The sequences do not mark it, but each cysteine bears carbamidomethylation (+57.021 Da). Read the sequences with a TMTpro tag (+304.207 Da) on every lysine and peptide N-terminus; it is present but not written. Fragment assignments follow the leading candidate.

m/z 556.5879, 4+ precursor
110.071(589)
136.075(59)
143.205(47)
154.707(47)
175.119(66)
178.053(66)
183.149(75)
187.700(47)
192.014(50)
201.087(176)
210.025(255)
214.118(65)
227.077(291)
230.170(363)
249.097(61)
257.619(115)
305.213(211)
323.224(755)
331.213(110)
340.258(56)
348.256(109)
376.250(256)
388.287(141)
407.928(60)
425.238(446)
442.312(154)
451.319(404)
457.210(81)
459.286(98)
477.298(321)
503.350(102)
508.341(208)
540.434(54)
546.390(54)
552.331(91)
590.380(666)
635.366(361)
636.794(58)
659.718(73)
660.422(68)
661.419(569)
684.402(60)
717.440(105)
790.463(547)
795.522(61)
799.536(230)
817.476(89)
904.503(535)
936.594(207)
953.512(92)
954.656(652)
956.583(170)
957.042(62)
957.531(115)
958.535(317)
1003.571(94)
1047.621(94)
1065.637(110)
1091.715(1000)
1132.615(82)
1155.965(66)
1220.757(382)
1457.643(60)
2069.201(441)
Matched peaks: 451.319 [y(1)]; 442.312 [y(2)++]; 954.656 [y(3)]; 1091.715 [y(4)]; 1220.757 [y(5)]; 660.422 [y(6)++]; 717.440 [y(7)++]; 817.476 [y(9)++]; 376.250 [b(1)]; 477.298 [b(2)]; 590.380 [b(3)]; 661.419 [b(4)]; 790.463 [b(5)]; 904.503 [b(6)]; 1003.571 [b(7)]; 1132.615 [b(8)]; 459.286 [b(2)-H2O]; 348.256 [a(1)]; 552.331 [parent-NH3++++]; 201.087 [internal-AE]; 214.118 [internal-NV]; 110.071 [H immonium]; 305.213 [cleaved tag]
Top hit: ATLAENVEHAKK (confident)
PTMs: only the fixed ones
Monoisotopic mass: 2222.3205 Da
Precursor error: +0.9 ppm
Share of listed intensity explained: 54%
Backbone bonds with an ion: 11 of 11
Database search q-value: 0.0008

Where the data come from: Digestion protease: trypsin. The experiment used Orbitrap Exploris 480 as its mass spectrometer. Where isotope peaks gave a fragment's charge, it was converted to its singly charged m/z.